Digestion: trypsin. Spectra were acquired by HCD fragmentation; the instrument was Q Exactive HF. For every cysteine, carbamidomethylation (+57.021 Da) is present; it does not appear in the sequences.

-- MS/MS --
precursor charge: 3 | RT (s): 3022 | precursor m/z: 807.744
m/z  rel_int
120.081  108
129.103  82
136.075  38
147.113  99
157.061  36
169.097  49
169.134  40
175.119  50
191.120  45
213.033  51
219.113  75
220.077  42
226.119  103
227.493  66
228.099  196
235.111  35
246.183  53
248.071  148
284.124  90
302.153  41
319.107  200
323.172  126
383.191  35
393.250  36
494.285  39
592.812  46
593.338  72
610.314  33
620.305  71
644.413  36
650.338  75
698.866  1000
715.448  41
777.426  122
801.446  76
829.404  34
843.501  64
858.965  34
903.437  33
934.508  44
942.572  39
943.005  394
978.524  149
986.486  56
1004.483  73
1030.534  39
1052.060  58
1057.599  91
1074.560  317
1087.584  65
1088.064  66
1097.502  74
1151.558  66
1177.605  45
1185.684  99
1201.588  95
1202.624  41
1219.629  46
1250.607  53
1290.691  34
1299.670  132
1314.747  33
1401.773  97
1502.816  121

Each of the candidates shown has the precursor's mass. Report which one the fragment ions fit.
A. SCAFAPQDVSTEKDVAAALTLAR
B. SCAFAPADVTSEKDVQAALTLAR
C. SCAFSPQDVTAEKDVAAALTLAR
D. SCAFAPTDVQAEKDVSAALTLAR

Which one? B, SCAFAPADVTSEKDVQAALTLAR.

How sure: secure, 99%
Ion assignments:
m/z 120.081: F immonium
m/z 175.119: y1+
m/z 220.077: a2+
m/z 248.071: b2+
m/z 284.124: int. PAD
m/z 319.107: b3+
m/z 383.191: int. PADV
m/z 644.413: y6+
m/z 715.448: y7+
m/z 801.446: y15++
m/z 843.501: y8+
m/z 858.965: y16++
m/z 942.572: y9+
m/z 943.005: y18++
m/z 978.524: y19++
m/z 1052.060: y20++
m/z 1057.599: y10+
m/z 1087.584: y21++
m/z 1185.684: y11+
m/z 1314.747: y12+
m/z 1401.773: y13+
m/z 1502.816: y14+
Probable second peptide in the scan: FAPPQPAEPWTFVK (2+, m/z 807.92): y1+ 147.113, b2+ 219.113, y2+ 246.183, y3+ 393.250, y6+ 777.426, y9+ 1074.560, y10+ 1202.624, y11+ 1299.670